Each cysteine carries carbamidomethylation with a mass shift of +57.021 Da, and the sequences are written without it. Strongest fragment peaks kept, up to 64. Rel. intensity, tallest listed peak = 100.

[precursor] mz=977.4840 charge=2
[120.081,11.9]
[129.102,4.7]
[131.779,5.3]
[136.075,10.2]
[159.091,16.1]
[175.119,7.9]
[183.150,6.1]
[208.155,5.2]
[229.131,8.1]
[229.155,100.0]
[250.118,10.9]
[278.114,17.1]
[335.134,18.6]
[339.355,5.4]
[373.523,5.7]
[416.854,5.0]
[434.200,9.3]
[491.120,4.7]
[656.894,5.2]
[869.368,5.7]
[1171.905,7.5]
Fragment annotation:
229.155 → y(2) +PL
278.114 → b(2) +NY
335.134 → b(3) +G
434.200 → b(4) +V
250.118 → a(2)
136.075 → Y immonium
159.091 → W immonium
Sequences that fit:
* NYGVIYDTNAWTDVLPL - 85%
Mods: none
Formula: C91H132N20O28
Calculated monoisotopic mass: 1952.9520 Da
Mass error: +0.7 ppm
Intensity explained: 67%
Bond coverage: 4 of 16
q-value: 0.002
Measured neutral mass: 1952.953 Da
Termini: one end was not made by the enzyme
Stretches of unproven order: N1-Y2, I5-L15, P16-L17

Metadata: Species listed for the study: Candida albicans and Proteus mirabilis HI4320. Sample conditions: strain: HI4320; medium: KBM cell culture medium; treatment: none (unconditioned medium); time: 5 h. Protease for the digest: trypsin. Mass spectrometer: Q Exactive HF.